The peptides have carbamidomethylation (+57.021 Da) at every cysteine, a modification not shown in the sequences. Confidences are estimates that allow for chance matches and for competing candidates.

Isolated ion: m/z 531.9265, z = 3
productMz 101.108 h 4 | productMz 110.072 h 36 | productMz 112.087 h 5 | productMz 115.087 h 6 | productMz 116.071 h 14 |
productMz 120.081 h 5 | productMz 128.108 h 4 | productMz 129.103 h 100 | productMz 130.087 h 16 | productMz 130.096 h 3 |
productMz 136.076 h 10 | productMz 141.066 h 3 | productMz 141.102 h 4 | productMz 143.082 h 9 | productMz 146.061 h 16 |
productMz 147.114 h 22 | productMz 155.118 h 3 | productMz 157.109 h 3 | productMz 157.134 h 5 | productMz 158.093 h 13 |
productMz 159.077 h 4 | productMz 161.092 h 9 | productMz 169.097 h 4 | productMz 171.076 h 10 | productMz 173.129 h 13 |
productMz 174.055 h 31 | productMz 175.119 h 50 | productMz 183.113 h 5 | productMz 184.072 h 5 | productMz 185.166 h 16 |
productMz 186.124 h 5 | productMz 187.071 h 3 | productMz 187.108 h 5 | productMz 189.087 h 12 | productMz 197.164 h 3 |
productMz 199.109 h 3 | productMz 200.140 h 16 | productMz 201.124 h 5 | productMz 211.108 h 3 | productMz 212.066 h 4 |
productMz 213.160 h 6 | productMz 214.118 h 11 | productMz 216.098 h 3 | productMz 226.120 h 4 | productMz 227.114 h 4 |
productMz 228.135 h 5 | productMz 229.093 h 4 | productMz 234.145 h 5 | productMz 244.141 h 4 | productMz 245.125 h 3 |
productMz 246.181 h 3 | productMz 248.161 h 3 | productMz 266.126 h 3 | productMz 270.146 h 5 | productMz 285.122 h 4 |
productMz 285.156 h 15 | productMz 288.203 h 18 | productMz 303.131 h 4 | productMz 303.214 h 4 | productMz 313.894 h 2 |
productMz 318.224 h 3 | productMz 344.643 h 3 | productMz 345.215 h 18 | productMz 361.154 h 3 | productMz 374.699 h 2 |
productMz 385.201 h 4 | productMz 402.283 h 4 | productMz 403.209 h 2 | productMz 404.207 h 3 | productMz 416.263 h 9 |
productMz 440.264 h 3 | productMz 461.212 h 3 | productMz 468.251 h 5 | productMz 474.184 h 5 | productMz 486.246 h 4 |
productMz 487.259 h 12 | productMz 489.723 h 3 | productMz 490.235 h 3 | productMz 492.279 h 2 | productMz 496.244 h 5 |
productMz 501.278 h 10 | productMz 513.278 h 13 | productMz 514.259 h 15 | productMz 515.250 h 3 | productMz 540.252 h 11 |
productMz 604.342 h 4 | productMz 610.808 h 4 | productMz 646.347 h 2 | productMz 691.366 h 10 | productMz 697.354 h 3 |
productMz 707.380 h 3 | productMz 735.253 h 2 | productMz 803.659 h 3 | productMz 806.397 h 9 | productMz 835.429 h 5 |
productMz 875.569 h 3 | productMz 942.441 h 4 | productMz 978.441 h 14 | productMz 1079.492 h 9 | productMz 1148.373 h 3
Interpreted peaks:
* 175.119 = y1
* 303.214 = y2
* 402.283 = y3
* 604.342 = y5
* 691.366 = y6
* 806.397 = y7
* 461.212 = y8^2
* 978.441 = y9
* 489.723 = y9^2
* 1079.492 = y10
* 540.252 = y10^2
* 189.087 = b2
* 303.131 = b3
* 157.109 = y1-H2O
* 158.093 = y1-NH3
* 171.076 = b2-H2O
* 285.122 = b3-H2O
* 161.092 = a2
* 101.108 = Imm-K
* 112.087 = Imm-R-NH3
Candidate: STNIVTGDDSSDVKR
Estimated confidence: 0.99
Molecular formula: C63H108N20O28; Backbone bonds with an ion: 11 of 14; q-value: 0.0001; From protein: Cytoplasmic tRNA 2-thiolation protein 1 (NCS6, Q7S629); Position in protein: 192-206; Taxon: Neurospora crassa; Observed mass: 1592.758 Da; Order taken from the database: S1-T2, I4-V5, S11-D12

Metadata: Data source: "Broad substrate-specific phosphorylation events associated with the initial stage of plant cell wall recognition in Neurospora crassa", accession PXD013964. The sample originates from Neurospora crassa. The sample: strain: FGSC 2489; genotype: wild type; medium: Vogel's salts, pre-grown on 2% sucrose; treatment: D-xylose; dose: 2 mM; time: 2 minute. The proteins underwent trypsin digestion. Mass spectrometer: Q Exactive.